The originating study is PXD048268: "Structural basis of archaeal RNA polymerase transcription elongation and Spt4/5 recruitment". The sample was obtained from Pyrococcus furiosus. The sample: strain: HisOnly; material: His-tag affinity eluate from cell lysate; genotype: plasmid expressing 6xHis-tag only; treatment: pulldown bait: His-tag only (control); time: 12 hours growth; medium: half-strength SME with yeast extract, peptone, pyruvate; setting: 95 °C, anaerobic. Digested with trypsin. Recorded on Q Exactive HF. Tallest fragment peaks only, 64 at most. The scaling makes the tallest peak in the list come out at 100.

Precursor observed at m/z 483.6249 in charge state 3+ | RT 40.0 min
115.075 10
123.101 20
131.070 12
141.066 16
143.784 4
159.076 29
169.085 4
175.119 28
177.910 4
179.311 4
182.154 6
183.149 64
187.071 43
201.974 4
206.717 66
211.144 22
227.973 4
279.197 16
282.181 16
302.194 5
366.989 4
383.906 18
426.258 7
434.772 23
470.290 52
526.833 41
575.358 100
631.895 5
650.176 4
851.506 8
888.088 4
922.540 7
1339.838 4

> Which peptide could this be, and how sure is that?
GELPIAPVDRLIR
Confidence: 0.99

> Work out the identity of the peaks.
159.08 is a2; 175.12 is y1; 183.15 is internal LP-CO; 187.07 is b2; 211.14 is internal LP; 279.20 is y4++; 282.18 is internal PIA; 383.91 is y10+++; 426.26 is y7-NH3++; 434.77 is y7++; 470.29 is y8++; 526.83 is y9++; 575.36 is y10++; 631.90 is y11++; 851.51 is y7-NH3; 922.54 is y8-NH3